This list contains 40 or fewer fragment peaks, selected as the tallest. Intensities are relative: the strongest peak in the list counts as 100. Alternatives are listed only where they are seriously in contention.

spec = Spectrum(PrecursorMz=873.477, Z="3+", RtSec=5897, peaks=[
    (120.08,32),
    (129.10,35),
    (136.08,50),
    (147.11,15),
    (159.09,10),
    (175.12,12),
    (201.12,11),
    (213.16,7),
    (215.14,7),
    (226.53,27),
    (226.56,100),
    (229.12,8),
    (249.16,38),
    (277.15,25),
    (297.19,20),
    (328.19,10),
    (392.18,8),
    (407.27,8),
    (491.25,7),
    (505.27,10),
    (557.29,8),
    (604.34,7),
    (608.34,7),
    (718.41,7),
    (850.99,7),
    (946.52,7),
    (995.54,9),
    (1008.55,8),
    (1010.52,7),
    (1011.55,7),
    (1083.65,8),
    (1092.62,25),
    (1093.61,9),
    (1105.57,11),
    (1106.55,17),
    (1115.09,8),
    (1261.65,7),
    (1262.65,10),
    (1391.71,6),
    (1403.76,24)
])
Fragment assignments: 147.11 -> y1, 407.27 -> y3, 1092.62 -> y10, 1403.76 -> y13, 1115.09 -> y21(2+), 277.15 -> b2, 505.27 -> b4, 604.34 -> b5, 608.34 -> b11(2+), 129.10 -> y1-H2O, 249.16 -> a2, 297.19 -> int PAK, 328.19 -> int LDV, 392.18 -> int YLD, 120.08 -> immonium F, 136.08 -> immonium Y
Best match: LYLDVISDPAKPDVPSGSIMIFLK (prob. 90%)
PTMs: none
Explained intensity: 50%
From protein: ubiquitinyl hydrolase 1 (FOMPIDRAFT_1021193, S8G7M1)
Neutral mass: 2617.409 Da
Stretches of unproven order: L1-Y2, I6-K11, P12-V14, P15-I21, F22-L23

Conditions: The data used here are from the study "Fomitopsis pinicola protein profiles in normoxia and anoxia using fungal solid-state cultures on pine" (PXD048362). Sample from Fomitopsis pinicola. Proteins were proteolysed with trypsin. Mass spectrometer used: Orbitrap Exploris 480.